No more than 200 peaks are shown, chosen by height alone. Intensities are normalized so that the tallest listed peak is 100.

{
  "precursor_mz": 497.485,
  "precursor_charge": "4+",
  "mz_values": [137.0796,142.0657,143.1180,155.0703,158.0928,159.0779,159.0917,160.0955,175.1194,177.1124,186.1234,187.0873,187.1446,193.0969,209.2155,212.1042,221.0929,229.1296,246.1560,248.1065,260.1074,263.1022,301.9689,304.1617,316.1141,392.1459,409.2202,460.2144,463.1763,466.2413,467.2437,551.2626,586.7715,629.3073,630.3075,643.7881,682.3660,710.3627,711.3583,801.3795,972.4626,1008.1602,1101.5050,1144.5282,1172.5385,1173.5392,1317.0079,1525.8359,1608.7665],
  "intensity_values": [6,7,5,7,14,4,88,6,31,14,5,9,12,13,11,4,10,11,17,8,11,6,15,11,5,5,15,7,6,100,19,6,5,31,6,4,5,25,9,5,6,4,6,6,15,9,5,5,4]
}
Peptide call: TSDRLHFDEAWYGYAR, probability 99%
Modified residues: none; Chemical formula: C90H123N25O27; Monoisotopic mass: 1985.9020 Da; Intensity explained: 72%; Observed mass: 1985.911 Da; Stretches of unproven order: T1-R4, L5-H6, F7-D8
Explained peaks: 175.1194 -> y1, 246.1560 -> y2, 409.2202 -> y3, 466.2413 -> y4, 629.3073 -> y5, 460.2144 -> b4, 710.3627 -> b6, 972.4626 -> b8, 1101.5050 -> b9, 551.2626 -> b9^2, 1172.5385 -> b10, 586.7715 -> b10^2, 158.0928 -> y1-NH3, 229.1296 -> y2-NH3, 682.3660 -> a6, 193.0969 -> internal YG-CO, 221.0929 -> internal YG, 263.1022 -> internal FD, 316.1141 -> internal DEA, 392.1459 -> internal FDE, 159.0917 -> W immonium, 160.0955 -> W immonium M+1, 467.2437 -> y4 M+1, 630.3075 -> y5 M+1, 1173.5392 -> b10 M+1

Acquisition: Sample details: organism: microbial community (aerobic granular sludge); extract: cation exchange resin layer extraction, protein. Cleaved with trypsin. MS used: Q Exactive HF.